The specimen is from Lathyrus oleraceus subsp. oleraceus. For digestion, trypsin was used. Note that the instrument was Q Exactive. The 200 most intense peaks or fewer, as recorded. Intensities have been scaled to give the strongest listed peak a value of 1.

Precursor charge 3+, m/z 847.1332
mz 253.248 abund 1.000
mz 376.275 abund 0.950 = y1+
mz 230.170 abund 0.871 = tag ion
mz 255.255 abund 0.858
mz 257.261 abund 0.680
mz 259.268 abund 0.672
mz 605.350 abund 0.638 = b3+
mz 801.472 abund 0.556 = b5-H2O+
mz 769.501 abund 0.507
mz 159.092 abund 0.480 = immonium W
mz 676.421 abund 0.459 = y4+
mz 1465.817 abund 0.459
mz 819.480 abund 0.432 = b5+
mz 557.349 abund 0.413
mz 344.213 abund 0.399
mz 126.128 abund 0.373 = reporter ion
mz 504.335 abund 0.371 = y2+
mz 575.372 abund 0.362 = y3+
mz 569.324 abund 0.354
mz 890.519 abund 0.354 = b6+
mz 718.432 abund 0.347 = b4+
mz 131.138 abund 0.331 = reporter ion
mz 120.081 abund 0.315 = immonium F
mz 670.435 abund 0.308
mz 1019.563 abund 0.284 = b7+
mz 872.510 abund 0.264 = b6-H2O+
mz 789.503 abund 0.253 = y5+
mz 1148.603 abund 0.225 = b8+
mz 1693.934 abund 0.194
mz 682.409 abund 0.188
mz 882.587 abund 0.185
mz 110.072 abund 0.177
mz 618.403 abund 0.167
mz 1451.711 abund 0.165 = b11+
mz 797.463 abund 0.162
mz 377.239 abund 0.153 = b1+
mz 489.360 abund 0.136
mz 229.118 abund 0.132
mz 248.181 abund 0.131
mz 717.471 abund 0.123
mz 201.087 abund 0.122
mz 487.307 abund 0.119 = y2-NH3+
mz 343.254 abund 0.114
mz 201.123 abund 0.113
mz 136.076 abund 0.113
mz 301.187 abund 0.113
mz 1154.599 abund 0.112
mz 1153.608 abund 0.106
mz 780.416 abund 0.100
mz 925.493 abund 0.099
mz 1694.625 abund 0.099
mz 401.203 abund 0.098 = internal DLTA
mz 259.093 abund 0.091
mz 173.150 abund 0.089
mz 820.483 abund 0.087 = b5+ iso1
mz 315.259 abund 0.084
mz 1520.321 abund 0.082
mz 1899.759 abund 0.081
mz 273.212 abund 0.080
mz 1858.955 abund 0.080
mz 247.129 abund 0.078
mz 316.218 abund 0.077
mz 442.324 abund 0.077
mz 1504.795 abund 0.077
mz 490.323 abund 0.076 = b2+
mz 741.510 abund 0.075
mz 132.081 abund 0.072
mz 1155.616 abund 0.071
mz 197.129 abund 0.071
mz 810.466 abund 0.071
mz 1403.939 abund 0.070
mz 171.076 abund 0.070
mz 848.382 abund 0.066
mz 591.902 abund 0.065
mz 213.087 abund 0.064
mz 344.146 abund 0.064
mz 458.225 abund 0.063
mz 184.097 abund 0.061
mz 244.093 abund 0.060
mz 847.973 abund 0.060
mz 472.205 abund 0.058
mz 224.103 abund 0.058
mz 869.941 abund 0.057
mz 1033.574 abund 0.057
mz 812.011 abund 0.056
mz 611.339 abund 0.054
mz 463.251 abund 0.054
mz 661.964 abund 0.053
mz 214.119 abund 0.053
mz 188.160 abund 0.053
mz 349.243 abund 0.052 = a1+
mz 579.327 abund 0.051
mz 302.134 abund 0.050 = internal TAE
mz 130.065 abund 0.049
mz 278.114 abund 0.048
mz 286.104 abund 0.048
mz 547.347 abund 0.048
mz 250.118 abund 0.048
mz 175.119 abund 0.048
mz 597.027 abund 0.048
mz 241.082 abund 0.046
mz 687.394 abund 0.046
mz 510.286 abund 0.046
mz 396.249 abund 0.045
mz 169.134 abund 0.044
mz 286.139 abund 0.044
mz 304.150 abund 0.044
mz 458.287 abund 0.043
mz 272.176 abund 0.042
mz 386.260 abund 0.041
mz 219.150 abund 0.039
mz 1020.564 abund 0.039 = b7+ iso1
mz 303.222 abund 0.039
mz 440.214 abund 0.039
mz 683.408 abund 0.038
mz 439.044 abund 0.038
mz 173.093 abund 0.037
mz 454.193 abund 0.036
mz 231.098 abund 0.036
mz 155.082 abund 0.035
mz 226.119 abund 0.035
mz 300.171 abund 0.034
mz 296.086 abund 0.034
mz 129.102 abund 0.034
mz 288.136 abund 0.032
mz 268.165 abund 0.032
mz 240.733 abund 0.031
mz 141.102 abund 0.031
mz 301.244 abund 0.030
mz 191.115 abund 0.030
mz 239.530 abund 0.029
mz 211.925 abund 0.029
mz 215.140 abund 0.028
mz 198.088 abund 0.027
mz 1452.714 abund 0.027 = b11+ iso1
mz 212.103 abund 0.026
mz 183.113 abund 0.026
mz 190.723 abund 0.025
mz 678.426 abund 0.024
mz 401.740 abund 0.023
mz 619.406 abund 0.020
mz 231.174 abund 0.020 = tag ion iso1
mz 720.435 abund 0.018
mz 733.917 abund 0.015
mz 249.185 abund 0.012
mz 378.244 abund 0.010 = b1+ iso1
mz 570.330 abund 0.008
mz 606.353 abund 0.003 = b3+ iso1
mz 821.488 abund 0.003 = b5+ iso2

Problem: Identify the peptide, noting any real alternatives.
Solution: [TMT6plex]-FLDLTAEETSDLWLTAQK[TMT6plex] - secure, 99%